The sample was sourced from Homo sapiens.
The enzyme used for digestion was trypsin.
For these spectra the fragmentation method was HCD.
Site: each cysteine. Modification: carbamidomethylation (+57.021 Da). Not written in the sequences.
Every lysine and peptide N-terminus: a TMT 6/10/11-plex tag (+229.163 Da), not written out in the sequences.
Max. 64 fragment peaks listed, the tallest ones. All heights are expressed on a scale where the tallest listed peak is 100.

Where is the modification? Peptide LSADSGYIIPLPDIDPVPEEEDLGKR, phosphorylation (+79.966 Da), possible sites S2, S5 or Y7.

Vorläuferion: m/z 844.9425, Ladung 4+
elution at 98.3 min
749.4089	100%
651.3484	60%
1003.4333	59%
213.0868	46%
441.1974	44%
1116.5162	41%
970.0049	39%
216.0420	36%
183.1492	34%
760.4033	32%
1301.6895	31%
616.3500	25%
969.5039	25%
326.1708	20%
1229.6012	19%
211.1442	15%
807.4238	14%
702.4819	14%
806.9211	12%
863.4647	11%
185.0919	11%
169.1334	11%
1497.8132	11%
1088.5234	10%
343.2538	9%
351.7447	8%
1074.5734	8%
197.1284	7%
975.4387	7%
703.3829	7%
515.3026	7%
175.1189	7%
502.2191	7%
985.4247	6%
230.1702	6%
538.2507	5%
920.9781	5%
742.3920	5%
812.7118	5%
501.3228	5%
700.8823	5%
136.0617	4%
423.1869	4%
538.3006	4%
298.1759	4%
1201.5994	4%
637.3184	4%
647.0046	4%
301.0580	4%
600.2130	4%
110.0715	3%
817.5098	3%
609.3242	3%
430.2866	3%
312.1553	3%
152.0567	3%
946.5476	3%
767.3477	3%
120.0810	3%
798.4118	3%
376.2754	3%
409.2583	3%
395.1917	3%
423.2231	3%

Y7 accounts for b5 at 703.3829 and b6 at 760.4033, which S5 cannot do. Y7, not S2, is consistent with b4 at 616.3500, b5 at 703.3829 and b6 at 760.4033. The modification is located at Y7, i.e. LSADSGY(ph)IIPLPDIDPVPEEEDLGKR.

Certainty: 99%
Fragment assignments: 169.1334 internal-PV-28, 175.1189 y1, 183.1492 internal-IP-28, 185.0919 internal-PD-28, 197.1284 internal-PV, 211.1442 internal-IP, 213.0868 internal-PD, 216.0420 imm Y(ph), 230.1702 tag ion, 301.0580 internal-GY(ph), 312.1553 internal-DPV, 326.1708 internal-LPD, 343.2538 b1, 351.7447 y4(2+), 409.2583 y5(2+), 423.2231 internal-PLPD, 430.2866 b2, 441.1974 internal-PDID, 501.3228 b3, 538.2507 internal-PDIDP, 538.3006 y7(2+), 600.2130 internal-PEEED, 616.3500 b4, 637.3184 internal-PDIDPV, 651.3484 y9(2+), 700.8823 y10(2+), 702.4819 y4, 703.3829 b5, 742.3920 b6-18, 749.4089 y11(2+), 760.4033 b6, 798.4118 y12-17(2+), 806.9211 y12(2+), 807.4238 y12(2+) iso1, 817.5098 y5, 863.4647 y13(2+), 920.9781 y14(2+), 946.5476 y6, 969.5039 y15(2+), 970.0049 y15(2+) iso1, 975.4387 a7, 985.4247 b7-18, 1003.4333 b7, 1074.5734 y17(2+), 1088.5234 a8, 1116.5162 b8, 1201.5994 a9, 1229.6012 b9, 1301.6895 y9, 1497.8132 y11